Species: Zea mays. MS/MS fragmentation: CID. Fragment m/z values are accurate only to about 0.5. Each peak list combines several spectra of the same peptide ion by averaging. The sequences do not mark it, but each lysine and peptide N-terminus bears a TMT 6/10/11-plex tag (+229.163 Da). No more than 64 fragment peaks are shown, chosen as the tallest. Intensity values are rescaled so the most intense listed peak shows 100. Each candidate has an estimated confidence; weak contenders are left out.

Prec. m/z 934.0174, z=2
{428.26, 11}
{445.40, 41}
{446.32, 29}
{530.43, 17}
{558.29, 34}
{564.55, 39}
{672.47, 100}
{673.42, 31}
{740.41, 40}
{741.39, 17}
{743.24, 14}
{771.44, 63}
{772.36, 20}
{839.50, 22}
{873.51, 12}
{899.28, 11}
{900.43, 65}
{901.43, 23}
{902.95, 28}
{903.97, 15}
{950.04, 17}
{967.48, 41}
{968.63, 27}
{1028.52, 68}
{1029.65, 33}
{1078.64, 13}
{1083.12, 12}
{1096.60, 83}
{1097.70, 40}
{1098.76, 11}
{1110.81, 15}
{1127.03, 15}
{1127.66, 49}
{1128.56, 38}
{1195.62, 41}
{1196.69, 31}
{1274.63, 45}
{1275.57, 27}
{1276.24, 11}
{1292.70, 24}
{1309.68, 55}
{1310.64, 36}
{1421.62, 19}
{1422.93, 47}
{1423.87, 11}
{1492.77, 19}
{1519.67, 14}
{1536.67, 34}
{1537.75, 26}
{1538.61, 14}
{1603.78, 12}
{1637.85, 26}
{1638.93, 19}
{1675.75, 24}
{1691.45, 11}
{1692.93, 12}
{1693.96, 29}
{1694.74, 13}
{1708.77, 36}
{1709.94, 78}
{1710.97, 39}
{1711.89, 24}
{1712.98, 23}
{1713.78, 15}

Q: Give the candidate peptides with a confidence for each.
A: TNLNVEQVFFSIAR
Confidence in the match: 0.99

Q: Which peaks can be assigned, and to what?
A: 428.26: b2-NH3 or y4-H2O | 445.40: b2 | 530.43: a3 | 558.29: b3 | 672.47: b4 | 673.42: b4+i | 740.41: y6 | 741.39: y6+i | 771.44: b5 | 772.36: b5+i | 839.50: y7 | 900.43: b6 | 901.43: b6+i | 967.48: y8 | 968.63: y8+i | 1028.52: b7 | 1029.65: b7+i | 1078.64: y9-H2O | 1096.60: y9 | 1097.70: y9+i | 1127.66: b8 | 1128.56: b8+i | 1195.62: y10 | 1196.69: y10+i | 1274.63: b9 | 1275.57: b9+i | 1292.70: y11-NH3 | 1309.68: y11 | 1310.64: y11+i | 1421.62: b10 | 1422.93: y12 | 1423.87: y12+i | 1536.67: y13 | 1537.75: y13+i | 1603.78: b12-H2O | 1692.93: b13

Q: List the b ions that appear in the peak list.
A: b2, b3, b4, b5, b6, b7, b8, b9, b10 and b13.

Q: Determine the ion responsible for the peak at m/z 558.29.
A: m/z 558.29 corresponds to b3, i.e. the first 3 residues (TNL), charge 1+.

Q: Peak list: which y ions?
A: y6, y7, y8, y9, y10, y11, y12 and y13.